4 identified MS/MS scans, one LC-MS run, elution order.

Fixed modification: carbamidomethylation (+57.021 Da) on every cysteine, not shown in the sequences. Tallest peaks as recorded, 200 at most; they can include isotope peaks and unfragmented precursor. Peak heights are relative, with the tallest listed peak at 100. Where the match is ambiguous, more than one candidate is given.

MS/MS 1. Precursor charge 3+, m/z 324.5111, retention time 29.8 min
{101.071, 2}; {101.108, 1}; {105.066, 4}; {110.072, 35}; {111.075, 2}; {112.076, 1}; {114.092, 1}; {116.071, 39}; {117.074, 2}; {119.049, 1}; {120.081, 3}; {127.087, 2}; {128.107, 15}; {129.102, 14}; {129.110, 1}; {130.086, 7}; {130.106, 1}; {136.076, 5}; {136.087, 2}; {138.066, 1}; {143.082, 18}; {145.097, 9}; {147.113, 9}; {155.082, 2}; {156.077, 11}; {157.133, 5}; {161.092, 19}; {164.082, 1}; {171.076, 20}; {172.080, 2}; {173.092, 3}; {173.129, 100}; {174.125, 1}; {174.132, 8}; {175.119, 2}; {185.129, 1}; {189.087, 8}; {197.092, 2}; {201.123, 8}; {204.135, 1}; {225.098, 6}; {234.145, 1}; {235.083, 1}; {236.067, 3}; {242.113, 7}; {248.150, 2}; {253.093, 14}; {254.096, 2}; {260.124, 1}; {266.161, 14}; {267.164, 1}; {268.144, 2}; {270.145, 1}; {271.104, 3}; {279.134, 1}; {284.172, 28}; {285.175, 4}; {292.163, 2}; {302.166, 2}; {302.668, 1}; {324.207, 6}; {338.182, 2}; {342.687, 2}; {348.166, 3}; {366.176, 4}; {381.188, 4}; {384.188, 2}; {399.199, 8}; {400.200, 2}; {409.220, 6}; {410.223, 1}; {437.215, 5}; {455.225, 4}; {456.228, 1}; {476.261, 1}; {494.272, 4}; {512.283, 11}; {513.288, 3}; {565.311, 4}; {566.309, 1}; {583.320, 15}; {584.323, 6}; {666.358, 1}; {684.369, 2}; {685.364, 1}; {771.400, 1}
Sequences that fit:
#1 SISTALDHK 0.99
Mods: none; Taxon: Equus caballus; Precursor neutral mass: 970.511 Da; Order not shown by the fragments: S1-I2
Fragment assignments: a2 = 173.13; imm H = 110.07; y2 = 284.17; internal ST-H2O = 171.08; internal ST-CO = 161.09; y5 = 583.32; internal DH = 253.09; y1-H2O = 129.10; y2-H2O = 266.16; y4 = 512.28; internal TA-CO = 145.10; y1 = 147.11; a2 13C = 174.13; internal ST = 189.09; b2 = 201.12; y3 = 399.20; y1-NH3 = 130.09; internal STA-H2O = 242.11; internal DH-CO = 225.10; y5 13C = 584.32; internal ALDH = 437.22; internal AL-CO = 157.13; y4-H2O = 494.27; internal LDH = 366.18; y2 13C = 285.18; y3-H2O = 381.19; y5-H2O = 565.31; internal TA = 173.09; y4 13C = 513.29; y6²⁺ = 342.69; y6 = 684.37; internal TA-H2O = 155.08; internal ST-H2O 13C = 172.08; imm H 13C = 111.08; internal DH 13C = 254.10; y5²⁺ = 292.16; y3 13C = 400.20; y2-H2O 13C = 267.16; b3-H2O = 270.15; y5-H2O 13C = 566.31; internal AL = 185.13; internal STA = 260.12; y1-H2O 13C = 130.11; y7 = 771.40; y6-H2O = 666.36; imm K = 101.11

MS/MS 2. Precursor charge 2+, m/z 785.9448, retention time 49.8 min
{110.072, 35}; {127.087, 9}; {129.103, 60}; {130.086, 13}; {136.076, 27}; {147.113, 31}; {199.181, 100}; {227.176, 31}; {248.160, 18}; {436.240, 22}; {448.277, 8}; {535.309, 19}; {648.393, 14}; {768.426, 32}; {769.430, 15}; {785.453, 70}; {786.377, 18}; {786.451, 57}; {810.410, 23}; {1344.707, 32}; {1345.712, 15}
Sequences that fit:
#1 LLSGSNTLHLVSTTK 0.90
Mods: none; Taxon: Equus caballus; Precursor neutral mass: 1569.875 Da; Order not shown by the fragments: S3-H9, S12-T13
Fragment assignments: a2 = 199.18; y1-H2O = 129.10; imm H = 110.07; y13 = 1344.71; b8-H2O = 768.43; b2 = 227.18; y1 = 147.11; y4 = 436.24; y5 = 535.31; y2 = 248.16; y13 13C = 1345.71; b8-H2O 13C = 769.43; y6 = 648.39; y1-NH3 = 130.09

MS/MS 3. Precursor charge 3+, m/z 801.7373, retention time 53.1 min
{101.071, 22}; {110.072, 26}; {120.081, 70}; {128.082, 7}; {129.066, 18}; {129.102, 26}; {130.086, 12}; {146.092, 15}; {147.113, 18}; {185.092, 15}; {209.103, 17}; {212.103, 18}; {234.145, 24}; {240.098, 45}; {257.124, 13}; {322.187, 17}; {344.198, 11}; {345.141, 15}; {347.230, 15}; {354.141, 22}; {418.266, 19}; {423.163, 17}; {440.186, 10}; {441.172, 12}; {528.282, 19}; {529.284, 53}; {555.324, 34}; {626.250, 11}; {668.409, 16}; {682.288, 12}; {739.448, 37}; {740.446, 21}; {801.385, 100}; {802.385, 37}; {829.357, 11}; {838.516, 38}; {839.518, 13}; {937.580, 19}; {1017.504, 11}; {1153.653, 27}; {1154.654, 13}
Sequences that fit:
#1 QQNSQGGFSSTQDTVVALHALSK 0.99
Mods: none; Taxon: Equus caballus; Precursor neutral mass: 2402.190 Da; Order not shown by the fragments: N3-Q12, D13-T14
Fragment assignments: imm F = 120.08; b2-NH3 = 240.10; y8 = 838.52; y7 = 739.45; y5 = 555.32; y11 = 1153.65; imm H = 110.07; y1-H2O = 129.10; y2 = 234.15; b3-NH3 = 354.14; a1 = 101.07; y7 13C = 740.45; y4 = 418.27; y9 = 937.58; y1 = 147.11; internal ALH = 322.19; internal HA = 209.10; y6 = 668.41; y3 = 347.23; internal TQD = 345.14; y11 13C = 1154.65; y8 13C = 839.52; b2 = 257.12; y1-NH3 = 130.09; b7-H2O = 682.29; b4-NH3 = 441.17; b6-NH3 = 626.25; b8-H2O = 829.36; b4-H2O = 440.19

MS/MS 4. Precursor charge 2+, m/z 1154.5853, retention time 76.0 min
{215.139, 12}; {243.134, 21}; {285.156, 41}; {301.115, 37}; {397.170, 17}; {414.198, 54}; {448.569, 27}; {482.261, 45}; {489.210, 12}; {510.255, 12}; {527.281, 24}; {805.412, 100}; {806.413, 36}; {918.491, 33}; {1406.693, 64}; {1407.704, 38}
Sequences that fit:
#1 IEGNLIFDPNNYLPTESMLK 0.90
Mods: none; Taxon: Equus caballus; Precursor neutral mass: 2307.156 Da; Order not shown by the fragments: I1-E2, G3-N4, I6-D8, P9-Y12, P14-K20
Fragment assignments: y7 = 805.41; y12 = 1406.69; b4 = 414.20; internal GNL = 285.16; y12 13C = 1407.70; internal EGN = 301.12; y7 13C = 806.41; y8 = 918.49; b5 = 527.28; b2 = 243.13; b4-NH3 = 397.17; b5-NH3 = 510.26; a2 = 215.14; internal PNNY = 489.21

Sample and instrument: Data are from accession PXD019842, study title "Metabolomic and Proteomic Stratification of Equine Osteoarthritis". In terms of species, the sample is from Equus caballus. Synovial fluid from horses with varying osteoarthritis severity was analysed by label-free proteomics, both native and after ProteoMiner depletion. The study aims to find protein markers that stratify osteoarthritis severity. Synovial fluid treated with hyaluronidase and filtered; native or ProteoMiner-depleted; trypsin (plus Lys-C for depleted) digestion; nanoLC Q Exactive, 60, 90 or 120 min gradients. Recorded for this sample: material: synovial fluid; extract: ProteoMiner depleted. Digestion protease: trypsin. Mass spectrometer: Q Exactive.